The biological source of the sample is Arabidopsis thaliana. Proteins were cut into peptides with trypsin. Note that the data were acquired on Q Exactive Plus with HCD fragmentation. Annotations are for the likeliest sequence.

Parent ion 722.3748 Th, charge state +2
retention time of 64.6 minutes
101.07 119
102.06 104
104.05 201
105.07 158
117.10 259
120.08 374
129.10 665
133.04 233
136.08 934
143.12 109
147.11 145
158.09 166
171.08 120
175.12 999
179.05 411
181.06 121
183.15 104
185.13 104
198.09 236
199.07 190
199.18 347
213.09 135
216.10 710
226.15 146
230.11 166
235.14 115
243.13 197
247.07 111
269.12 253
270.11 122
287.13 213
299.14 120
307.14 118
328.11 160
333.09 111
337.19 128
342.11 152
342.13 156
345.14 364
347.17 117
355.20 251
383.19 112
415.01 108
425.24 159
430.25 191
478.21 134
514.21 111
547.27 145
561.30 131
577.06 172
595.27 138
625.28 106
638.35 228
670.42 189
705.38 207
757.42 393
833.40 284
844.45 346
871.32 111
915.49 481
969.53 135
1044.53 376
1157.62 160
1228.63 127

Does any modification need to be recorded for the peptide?
No modifications to list.

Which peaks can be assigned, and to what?
101.07 → a1
102.06 → imm. E
158.09 → y1-17
175.12 → y1
198.09 → b2-18
199.07 → b2-17
216.10 → b2
269.12 → b3-18
270.11 → b3-17
287.13 → b3
347.17 → y3
355.20 → int ASPV
383.19 → b4-17
561.30 → y5
757.42 → y7
844.45 → y8
915.49 → y9
1044.53 → y10
1157.62 → y11

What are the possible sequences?
QSALEASPVTIGDR
ID confidence: 0.99
Next best: -

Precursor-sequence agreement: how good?
We calculate m/z 722.3755, so the error is -1.0 ppm.

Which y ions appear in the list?
y1, y3, y5, y7, y8, y9, y10 and y11.